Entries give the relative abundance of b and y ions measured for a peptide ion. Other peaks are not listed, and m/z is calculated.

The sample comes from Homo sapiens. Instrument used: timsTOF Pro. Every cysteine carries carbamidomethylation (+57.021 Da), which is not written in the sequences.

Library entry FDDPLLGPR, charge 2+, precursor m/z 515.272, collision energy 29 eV
652.414,100%[y6]  767.441,77%[y7]  329.193,75%[y3]  555.361,67%[y5]  475.182,47%[b4]
378.130,43%[b3]  272.172,36%[y2]  882.468,33%[y8]  588.266,22%[b5]  442.277,20%[y4]
263.103,8%[b2]

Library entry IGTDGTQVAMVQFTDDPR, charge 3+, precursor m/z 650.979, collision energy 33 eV
272.160,100%[b3]  639.811,77%[y11 2+]  272.172,77%[y2]  878.400,72%[y7]  750.342,60%[y6]
843.421,50%[b9]  1179.546,44%[y10]  502.226,41%[y4]  974.461,41%[b10]  673.315,38%[b7]
545.257,33%[b6]  977.469,30%[y8]  772.384,29%[b8]  1201.588,22%[b12]  754.364,15%[y13 2+]
603.273,5%[y5]  1108.509,4%[y9]

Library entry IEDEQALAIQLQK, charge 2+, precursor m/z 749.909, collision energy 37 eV
884.556,100%[y8]  700.435,94%[y6]  1012.615,92%[y9]  813.519,85%[y7]  388.255,71%[y3]
516.314,68%[y4]  629.398,59%[y5]  487.203,58%[b4]  358.161,45%[b3]  1256.684,38%[y11]
243.134,34%[b2]  1385.727,34%[y12]  686.299,34%[b6]  275.171,33%[y2]  615.262,31%[b5]
870.420,30%[b8]  1141.658,29%[y10]  1111.563,27%[b10]  799.383,23%[b7]  983.504,21%[b9]

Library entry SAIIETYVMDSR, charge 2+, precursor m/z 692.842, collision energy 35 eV
607.287,100%[y5]  377.178,86%[y3]  1000.440,67%[y8]  778.398,65%[b7]  272.160,62%[b3]
1113.525,62%[y9]  385.245,49%[b4]  871.398,47%[y7]  770.350,20%[y6]

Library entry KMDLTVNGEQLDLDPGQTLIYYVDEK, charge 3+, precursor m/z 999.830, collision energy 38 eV
927.949,100%[b17 2+]  770.880,93%[y13 2+]  988.477,89%[b9]  1653.837,81%[y14]  863.919,73%[b16 2+]
653.314,72%[y5]  786.882,71%[b14 2+]  1116.535,65%[b10]  729.369,60%[b13 2+]  1425.726,56%[y12]
391.182,55%[y3]  688.370,54%[b6]  816.377,52%[y6]  1255.619,52%[y22 2+]  802.413,44%[b7]
929.461,36%[y7]  1457.730,34%[b13]  1143.593,29%[y9]  1042.546,23%[y8]  713.367,23%[y12 2+]

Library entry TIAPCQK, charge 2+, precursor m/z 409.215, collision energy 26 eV
603.292,100%[y5]  532.255,67%[y4]  275.171,25%[y2]  435.202,22%[y3]  286.176,18%[b3]
716.376,4%[y6]

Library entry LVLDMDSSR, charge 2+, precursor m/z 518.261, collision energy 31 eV
823.361,100%[y7]  922.430,67%[y8]  710.277,62%[y6]  349.183,61%[y3]  441.271,51%[b4]
595.250,32%[y5]  464.210,31%[y4]  572.311,5%[b5]

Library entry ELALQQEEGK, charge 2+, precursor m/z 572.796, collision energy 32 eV
333.177,100%[y3]  427.255,65%[b4]  314.171,64%[b3]  462.219,60%[y4]  718.337,59%[y6]
902.458,58%[y8]  555.314,55%[b5]  998.479,46%[b9]  831.421,43%[y7]

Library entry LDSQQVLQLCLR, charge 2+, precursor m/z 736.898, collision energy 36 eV
448.234,100%[y3]  572.267,60%[b5]  288.203,58%[y2]  1359.705,54%[y11]  561.318,52%[y4]
802.460,51%[y6]  901.529,46%[y7]  671.336,43%[b6]  1029.587,40%[y8]  444.209,40%[b4]
689.376,37%[y5]  1298.677,36%[b11]

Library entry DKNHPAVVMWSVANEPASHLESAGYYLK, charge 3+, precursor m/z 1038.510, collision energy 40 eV
762.389,100%[b7]  718.361,73%[b13 2+]  495.231,66%[b4]  718.364,65%[y13 2+]  590.803,57%[y10 2+]
1261.623,52%[y23 2+]  1435.722,49%[y13]  1176.570,47%[y21 2+]  1265.609,43%[b11]  861.458,42%[b8]
930.457,41%[y8]

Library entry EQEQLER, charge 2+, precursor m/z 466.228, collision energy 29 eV
545.304,100%[y4]  674.347,43%[y5]  802.405,30%[y6]  417.246,30%[y3]  304.162,28%[y2]

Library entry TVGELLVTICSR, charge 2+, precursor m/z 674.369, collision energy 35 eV
613.356,100%[b6]  735.382,91%[y6]  848.466,74%[y7]  422.182,68%[y3]  813.472,64%[b8]
636.313,64%[y5]  1147.614,58%[y10]  500.271,55%[b5]  961.550,53%[y8]